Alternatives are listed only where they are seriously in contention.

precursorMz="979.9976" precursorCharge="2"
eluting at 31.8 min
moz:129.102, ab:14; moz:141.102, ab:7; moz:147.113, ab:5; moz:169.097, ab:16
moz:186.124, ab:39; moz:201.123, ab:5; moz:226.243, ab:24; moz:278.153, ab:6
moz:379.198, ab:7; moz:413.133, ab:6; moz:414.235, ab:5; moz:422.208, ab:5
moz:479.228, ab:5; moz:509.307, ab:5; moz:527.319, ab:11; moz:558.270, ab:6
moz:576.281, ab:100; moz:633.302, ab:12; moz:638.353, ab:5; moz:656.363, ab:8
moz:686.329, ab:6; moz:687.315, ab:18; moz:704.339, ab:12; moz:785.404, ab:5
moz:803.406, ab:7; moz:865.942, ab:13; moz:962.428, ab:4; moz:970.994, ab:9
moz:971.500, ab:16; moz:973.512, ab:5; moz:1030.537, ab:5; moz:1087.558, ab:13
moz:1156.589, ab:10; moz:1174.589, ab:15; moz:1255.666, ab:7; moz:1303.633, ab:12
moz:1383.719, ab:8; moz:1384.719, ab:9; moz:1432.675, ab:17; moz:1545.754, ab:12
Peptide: EVK[+57.0215]LEESGGGLVQPGGSMK
Estimated confidence: 0.60
Next best: [+57.0215]-EVKLEESGGGLVQPGGSMK (confidence 0.10)
Peak labels for the first candidate: 147.11: y1, 278.15: y2, 422.21: y4, 479.23: y5, 576.28: y6, 704.34: y7, 803.41: y8, 973.51: y10, 1030.54: y11, 1087.56: y12, 1174.59: y13, 1303.63: y14, 1432.68: y15, 1545.75: y16, 865.94: y17++, 414.24: b3, 527.32: b4, 656.36: b5, 785.40: b6, 1156.59: b11, 1383.72: b13, 129.10: y1-H2O, 558.27: y6-H2O, 686.33: y7-H2O, 687.32: y7-NH3, 509.31: b4-H2O, 638.35: b5-H2O, 201.12: a2, 970.99: precursor-H2O++, 971.50: precursor-H2O++ isotope, 1384.72: b13 isotope

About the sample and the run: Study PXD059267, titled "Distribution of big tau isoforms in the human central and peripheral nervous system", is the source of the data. Sample organism: Homo sapiens. Tissue homogenates; tau immunoprecipitated with antibody cocktail, reduced/alkylated, on-bead trypsin digestion, HLB desalting; nanoLC C18 (HSS T3) 55 min gradient on Orbitrap Exploris 480, positive mode DDA with HCD. Experimental condition: material: spinal cord. Digestion of the proteins employed trypsin. Instrument = Orbitrap Exploris 480; fragmentation = HCD.